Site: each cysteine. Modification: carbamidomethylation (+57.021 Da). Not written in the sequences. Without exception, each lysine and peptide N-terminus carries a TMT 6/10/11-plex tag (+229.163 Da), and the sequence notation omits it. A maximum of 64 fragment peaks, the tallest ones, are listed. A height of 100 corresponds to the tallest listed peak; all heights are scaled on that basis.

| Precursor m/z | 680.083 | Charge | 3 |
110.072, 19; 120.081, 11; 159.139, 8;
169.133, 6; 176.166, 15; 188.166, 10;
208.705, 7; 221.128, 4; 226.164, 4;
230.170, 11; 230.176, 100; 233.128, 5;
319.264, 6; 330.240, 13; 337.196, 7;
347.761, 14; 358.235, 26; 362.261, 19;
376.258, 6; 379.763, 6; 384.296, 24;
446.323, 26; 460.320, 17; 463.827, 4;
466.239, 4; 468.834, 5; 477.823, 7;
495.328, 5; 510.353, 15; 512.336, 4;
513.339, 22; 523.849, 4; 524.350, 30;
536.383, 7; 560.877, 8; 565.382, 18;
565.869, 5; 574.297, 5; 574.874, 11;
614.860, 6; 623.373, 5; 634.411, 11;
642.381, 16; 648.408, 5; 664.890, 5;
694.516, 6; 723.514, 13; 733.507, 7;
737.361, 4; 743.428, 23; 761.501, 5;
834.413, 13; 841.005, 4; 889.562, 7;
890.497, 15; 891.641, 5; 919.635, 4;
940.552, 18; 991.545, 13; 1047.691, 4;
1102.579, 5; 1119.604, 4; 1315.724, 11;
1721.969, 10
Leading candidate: unknown
Measured neutral mass: 2037.227 Da

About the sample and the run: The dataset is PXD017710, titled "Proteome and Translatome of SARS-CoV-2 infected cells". The specimen is from Homo sapiens. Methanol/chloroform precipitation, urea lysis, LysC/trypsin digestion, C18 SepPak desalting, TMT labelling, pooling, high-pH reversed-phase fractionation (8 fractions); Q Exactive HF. Experimental condition: run type: fraction series; material: cells; fraction: 5. The proteins underwent trypsin digestion. Acquired on Q Exactive HF with HCD.